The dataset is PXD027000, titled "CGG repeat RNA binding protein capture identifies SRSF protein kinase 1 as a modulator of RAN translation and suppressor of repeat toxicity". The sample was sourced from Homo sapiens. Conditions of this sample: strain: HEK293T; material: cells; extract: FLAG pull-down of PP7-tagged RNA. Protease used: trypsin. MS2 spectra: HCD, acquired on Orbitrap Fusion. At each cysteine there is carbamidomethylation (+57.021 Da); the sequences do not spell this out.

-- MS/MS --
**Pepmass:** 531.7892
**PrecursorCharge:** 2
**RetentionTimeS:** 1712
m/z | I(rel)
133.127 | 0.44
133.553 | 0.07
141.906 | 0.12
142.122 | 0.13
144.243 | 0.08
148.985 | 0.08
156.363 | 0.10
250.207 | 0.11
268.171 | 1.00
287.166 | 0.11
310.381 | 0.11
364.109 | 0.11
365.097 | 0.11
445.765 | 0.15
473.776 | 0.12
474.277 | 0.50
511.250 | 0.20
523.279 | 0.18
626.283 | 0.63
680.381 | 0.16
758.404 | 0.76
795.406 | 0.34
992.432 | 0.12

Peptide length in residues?
A total of 9 residues.

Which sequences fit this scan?
1. DGK(+4)K(+4)DQDSR(+6) (near certain, 99%)

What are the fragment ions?
268.17 (y2) | 758.40 (y6) | 626.28 (y5) | 474.28 (y8(2+)) | 795.41 (b7) | 523.28 (parent-NH3(2+)) | 680.38 (b6) | 445.77 (y7(2+)) | 287.17 (b3-H2O)

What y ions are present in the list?
y2, y5, y6, y7 and y8.

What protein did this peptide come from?
Eukaryotic translation initiation factor 4B (EIF4B, P23588), residues 563 to 571.